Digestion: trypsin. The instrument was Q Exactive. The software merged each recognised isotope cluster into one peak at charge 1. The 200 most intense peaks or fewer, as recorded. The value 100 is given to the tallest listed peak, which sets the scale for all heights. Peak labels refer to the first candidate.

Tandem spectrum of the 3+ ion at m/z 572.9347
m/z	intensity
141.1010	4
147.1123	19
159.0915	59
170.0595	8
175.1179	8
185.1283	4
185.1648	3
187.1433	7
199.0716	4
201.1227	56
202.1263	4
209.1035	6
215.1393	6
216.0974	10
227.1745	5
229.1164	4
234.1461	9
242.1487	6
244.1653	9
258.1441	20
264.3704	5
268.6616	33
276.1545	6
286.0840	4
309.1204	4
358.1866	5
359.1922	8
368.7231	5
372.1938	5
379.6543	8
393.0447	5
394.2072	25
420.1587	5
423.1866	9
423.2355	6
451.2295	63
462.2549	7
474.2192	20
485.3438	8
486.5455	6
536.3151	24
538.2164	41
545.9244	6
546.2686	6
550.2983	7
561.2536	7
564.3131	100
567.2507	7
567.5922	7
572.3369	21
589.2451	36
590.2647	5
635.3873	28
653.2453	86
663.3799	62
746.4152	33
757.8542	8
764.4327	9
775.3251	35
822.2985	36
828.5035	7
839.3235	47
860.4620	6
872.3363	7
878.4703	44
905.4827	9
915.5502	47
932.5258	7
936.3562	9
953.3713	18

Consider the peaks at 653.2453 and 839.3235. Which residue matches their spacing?
The difference is 186.0782, which corresponds to tryptophan (W), residue mass 186.0793.

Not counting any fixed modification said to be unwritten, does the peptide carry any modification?
The answer is yes: oxidation on M12.

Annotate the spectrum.
147.1123 y1 +K, 276.1545 y2 +E, 423.1866 y3 +M[Oxidation], 538.2164 y4 +D, 653.2453 y5 +D, 839.3235 y6 +W, 420.1587 y6(2+), 953.3713 y7 +N, 550.2983 b5, 663.3799 b6 +I, 764.4327 b7 +T, 878.4703 b8 +N, 258.1441 y2-H2O, 359.1922 y3-CH4SO, 474.2192 y4-CH4SO, 589.2451 y5-CH4SO, 775.3251 y6-CH4SO, 822.2985 y6-NH3, 746.4152 b7-H2O, 860.4620 b8-H2O, 215.1393 a2, 635.3873 a6, 567.2507 precursor-NH3(3+), 216.0974 int(TN), 227.1745 int(II), 159.0915 W immonium

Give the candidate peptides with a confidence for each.
IEHGIITNWDDM[Oxidation]EK (very high)

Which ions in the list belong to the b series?
b5, b6, b7 and b8.

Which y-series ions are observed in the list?
y1, y2, y3, y4, y5, y6 and y7.